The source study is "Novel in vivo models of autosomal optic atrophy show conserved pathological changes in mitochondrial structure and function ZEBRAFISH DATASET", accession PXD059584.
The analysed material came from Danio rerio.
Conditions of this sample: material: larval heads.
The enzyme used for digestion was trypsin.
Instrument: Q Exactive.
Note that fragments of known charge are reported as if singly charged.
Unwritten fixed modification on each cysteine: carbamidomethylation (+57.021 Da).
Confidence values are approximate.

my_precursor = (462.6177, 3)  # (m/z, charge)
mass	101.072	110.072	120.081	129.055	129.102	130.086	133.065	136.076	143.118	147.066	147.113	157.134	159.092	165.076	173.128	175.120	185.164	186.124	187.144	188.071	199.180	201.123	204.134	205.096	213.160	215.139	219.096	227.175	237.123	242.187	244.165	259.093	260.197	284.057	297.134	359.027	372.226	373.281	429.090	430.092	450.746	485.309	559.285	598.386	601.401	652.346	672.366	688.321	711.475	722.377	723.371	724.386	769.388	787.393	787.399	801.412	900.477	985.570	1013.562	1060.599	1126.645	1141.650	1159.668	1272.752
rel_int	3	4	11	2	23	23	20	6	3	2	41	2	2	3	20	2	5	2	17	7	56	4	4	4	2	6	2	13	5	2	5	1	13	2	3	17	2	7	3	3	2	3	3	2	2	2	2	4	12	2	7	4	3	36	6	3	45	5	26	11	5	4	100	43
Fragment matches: 147.113 -> y1 | 260.197 -> y2 | 373.281 -> y3 | 187.144 -> y3 2+ | 1060.599 -> y9 | 1159.668 -> y10 | 1272.752 -> y11 | 227.175 -> b2 | 1013.562 -> b9 | 1126.645 -> b10 | 129.102 -> y1-H2O | 130.086 -> y1-NH3 | 242.187 -> y2-H2O | 1141.650 -> y10-H2O | 199.180 -> a2 | 985.570 -> a9 | 185.164 -> int(IV-CO) | 213.160 -> int(IV)
Top hit: IIVSRSEIDLLK
ID confidence: strong
Alternative assignments: none close
Modified residues: none
Molecular formula: C62H112N16O19
Monoisotopic mass: 1384.8290 Da
Mass error: +1.7 ppm
Bonds covered: 6 of 11
Neutral mass: 1384.831 Da
Stretches of unproven order: S4-D9